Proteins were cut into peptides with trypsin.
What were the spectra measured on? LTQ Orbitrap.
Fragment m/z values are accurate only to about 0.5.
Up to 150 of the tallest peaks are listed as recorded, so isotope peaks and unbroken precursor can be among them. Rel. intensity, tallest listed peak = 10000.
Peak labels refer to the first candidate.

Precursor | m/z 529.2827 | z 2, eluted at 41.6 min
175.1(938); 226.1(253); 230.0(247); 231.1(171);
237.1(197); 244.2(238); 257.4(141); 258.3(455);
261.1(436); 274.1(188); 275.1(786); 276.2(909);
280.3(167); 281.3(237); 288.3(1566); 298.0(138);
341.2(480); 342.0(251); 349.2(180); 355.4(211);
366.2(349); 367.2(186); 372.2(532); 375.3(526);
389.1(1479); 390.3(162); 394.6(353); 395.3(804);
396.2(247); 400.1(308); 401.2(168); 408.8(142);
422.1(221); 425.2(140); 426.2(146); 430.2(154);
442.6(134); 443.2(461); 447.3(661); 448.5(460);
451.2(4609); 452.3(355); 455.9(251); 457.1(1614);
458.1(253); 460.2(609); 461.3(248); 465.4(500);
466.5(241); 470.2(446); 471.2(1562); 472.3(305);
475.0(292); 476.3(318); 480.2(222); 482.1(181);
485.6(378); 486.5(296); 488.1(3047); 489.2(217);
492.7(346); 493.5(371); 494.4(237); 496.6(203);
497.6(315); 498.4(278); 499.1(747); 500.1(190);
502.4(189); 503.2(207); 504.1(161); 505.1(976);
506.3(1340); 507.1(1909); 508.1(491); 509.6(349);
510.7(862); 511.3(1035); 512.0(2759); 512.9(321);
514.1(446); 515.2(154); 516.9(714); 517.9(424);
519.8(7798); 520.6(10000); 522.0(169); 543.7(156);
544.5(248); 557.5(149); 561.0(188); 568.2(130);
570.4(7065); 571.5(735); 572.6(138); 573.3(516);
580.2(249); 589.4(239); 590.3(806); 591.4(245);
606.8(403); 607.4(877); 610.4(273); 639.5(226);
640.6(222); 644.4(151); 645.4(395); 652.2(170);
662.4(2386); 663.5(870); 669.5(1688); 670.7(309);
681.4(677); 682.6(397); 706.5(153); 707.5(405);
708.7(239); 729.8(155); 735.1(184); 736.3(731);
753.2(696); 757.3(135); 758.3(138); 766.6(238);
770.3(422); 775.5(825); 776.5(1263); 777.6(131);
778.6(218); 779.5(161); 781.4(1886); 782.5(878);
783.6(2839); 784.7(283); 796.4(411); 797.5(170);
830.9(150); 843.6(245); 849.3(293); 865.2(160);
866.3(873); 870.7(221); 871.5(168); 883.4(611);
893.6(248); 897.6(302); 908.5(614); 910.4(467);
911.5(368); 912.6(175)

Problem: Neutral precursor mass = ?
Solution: 1056.551 Da, the result of (m/z minus 1.00728) times 2.

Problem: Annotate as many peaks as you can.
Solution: 457.1 y3 +YIR(+6.02), 570.4 y4 +L, 669.5 y5 +V, 783.6 y6 +N, 897.6 y7 +N, 275.1 b2 +C(+57.02)N, 389.1 b3 +N, 488.1 b4 +V, 276.2 y2-H2O, 372.2 b3-NH3, 470.2 b4-H2O, 471.2 b4-NH3, 520.6 p-H2O(2+), 390.3 b3 13C, 458.1 y3 13C, 472.3 b4-NH3 13C, 489.2 b4 13C, 571.5 y4 13C, 670.7 y5 13C, 784.7 y6 13C

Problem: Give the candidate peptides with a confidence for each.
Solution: C(+57.02)NNVLYIR(+6.02) [0.99]

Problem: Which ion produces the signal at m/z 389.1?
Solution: The signal at m/z 389.1 is annotated b3: the first 3 residues (CNN), charge 1+.

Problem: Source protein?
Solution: Small nuclear ribonucleoprotein F (SMX3, P54999), residues 75 to 82.

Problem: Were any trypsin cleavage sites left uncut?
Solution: No missed cleavages.